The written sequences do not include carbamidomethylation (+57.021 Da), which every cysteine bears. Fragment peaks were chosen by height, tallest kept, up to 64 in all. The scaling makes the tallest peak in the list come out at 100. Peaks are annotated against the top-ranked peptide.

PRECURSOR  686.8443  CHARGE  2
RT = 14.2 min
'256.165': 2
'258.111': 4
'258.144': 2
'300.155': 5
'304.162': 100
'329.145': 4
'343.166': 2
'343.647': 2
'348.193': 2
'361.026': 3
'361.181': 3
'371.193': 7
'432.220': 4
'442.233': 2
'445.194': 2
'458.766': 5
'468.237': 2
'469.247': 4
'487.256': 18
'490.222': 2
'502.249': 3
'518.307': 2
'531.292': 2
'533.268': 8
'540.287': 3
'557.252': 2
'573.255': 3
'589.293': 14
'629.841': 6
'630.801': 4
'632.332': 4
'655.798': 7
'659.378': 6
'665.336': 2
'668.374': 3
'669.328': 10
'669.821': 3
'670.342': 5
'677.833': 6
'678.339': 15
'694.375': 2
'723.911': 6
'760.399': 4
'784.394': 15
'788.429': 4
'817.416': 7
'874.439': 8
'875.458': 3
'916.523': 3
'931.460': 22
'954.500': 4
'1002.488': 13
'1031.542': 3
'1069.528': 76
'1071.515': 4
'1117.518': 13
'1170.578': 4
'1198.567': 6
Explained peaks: 361.181 is y3, 432.220 is y4, 533.268 is y5, 632.332 is y6, 760.399 is y7, 817.416 is y8, 874.439 is y9, 931.460 is y10, 1002.488 is y11, 1117.518 is y12, 256.165 is b3, 371.193 is b4, 442.233 is b5, 1198.567 is b14, 1170.578 is a14, 677.833 is prec-18^2, 678.339 is prec-17^2, 258.111 is AAD internal, 300.155 is ALD internal
Top hit: AALDAGGGQVTAADR
Probability: 0.99
Not ruled out: none close
Calculated monoisotopic mass: 1371.6743 Da | Precursor mass error: -0.2 ppm | Bond coverage: 11 of 14 | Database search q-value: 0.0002 | Organism: Myxococcus xanthus | Termini: one end was not made by the enzyme

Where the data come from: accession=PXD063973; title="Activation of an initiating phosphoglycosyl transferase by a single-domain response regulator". Sample: Myxococcus xanthus DK 1622. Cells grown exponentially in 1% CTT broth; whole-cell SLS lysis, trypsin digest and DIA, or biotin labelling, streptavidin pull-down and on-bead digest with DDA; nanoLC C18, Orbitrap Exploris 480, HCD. The sample: strain: DK1622 background; material: cells. Digestion of the proteins employed trypsin. Acquired on Orbitrap Exploris 480 with HCD.